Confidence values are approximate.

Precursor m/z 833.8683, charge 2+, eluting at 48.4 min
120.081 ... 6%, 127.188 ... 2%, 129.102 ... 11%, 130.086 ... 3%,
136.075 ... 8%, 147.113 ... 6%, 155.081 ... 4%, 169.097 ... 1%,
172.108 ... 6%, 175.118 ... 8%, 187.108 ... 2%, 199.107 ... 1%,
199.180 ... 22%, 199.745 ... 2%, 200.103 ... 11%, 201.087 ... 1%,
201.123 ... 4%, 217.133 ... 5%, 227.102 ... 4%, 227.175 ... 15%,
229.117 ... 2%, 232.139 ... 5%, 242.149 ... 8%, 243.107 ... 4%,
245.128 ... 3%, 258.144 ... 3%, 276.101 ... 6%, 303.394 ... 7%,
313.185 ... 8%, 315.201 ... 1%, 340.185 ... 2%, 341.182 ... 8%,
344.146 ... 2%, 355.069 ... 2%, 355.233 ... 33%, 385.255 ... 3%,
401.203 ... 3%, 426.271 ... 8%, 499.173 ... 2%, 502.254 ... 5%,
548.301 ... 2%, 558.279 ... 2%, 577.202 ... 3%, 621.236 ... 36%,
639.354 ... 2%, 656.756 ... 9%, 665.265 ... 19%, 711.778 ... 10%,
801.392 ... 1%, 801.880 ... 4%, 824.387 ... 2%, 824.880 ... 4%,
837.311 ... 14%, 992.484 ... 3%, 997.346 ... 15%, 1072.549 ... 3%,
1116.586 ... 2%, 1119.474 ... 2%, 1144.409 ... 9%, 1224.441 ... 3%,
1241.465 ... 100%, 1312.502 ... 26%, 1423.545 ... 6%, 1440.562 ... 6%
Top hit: IIQAPFC(+57.02)GDGSC(+57.02)EGR (prob. 99%)
Mods: carbamidomethylation on C7 and carbamidomethylation on C12
Theoretical neutral mass: 1665.7239 Da
Precursor mass error: -1.1 ppm
Bonds covered: 9 of 14
Observed mass: 1665.722 Da
Labelled peaks:
y1	175.118
y2	232.139
y6	665.265
y8	837.311
y9	997.346
y9^2	499.173
y10	1144.409
y11	1241.465
y11^2	621.236
y12	1312.502
y12^2	656.756
y13	1440.562
b2	227.175
b3	355.233
b4	426.271
y11-NH3	1224.441
y13-NH3	1423.545
y13-H2O^2	711.778
a2	199.180
int. AP	169.097
int. QA-CO	172.108
int. QA	200.103
int. PF-CO	217.133
int. IQ	242.149
int. PF	245.128
int. IQA	313.185
int. PFC(+57.02)GD	577.202
imm(F)	120.081

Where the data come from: Cleaved with trypsin. Which fragmentation method? HCD.